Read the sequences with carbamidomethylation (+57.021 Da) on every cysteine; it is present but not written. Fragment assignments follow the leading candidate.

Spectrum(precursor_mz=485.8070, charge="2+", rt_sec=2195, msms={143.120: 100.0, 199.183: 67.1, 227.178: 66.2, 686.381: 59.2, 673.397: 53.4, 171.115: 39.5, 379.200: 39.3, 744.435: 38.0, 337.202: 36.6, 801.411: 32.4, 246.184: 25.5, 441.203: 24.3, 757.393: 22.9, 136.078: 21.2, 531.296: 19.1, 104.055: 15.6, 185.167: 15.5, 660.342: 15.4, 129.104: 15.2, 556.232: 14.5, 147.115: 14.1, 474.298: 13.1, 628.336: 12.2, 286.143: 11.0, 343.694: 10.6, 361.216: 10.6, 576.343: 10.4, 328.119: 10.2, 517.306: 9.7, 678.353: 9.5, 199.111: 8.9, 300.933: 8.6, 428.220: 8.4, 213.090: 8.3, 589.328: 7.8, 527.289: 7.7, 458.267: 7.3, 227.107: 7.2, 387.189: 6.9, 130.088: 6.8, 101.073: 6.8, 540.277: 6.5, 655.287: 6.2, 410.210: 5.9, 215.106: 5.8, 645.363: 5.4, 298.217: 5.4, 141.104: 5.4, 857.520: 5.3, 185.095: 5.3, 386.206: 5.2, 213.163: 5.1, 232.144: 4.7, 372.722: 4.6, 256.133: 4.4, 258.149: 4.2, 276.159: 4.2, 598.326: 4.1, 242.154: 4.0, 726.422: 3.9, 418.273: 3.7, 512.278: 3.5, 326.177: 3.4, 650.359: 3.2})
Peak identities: 129.104 y1-18; 130.088 y1-17; 147.115 y1; 199.183 a2; 227.178 b2; 246.184 y2; 256.133 int(PGT); 298.217 b3; 337.202 y7(2+); 372.722 y8(2+); 418.273 y4; 428.220 int(PGTTA); 527.289 int(PGTTAV); 576.343 y6; 673.397 y7; 726.422 y8-18; 744.435 y8; 857.520 y9
ID: LLAPGTTAVK (0.99)
Molecular formula: C44H79N11O13
Theoretical neutral mass: 969.5859 Da
Mass error: +14.0 ppm
From protein: Class II fructose-bisphosphate aldolase (RAK27_14945, A0AAW9KCY8)
Residues: 263-272
Organism: Carnobacterium maltaromaticum
Order not shown by the fragments: G5-T6, T7-A8
Further peaks fit a co-eluting peptide: AVDPDIDVK, charge 2, m/z 486.26; its peaks: 171.115 b2; 286.143 b3; 361.216 y3; 474.298 y4; 589.328 y5; 686.381 y6; 801.411 y7

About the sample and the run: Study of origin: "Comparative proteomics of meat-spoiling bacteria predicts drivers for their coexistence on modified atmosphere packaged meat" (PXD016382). Recorded for this sample: material: bacterial cells; medium: meat simulation medium; time: exponential growth phase. Cleaved with trypsin. Acquisition: HCD on Q Exactive HF-X.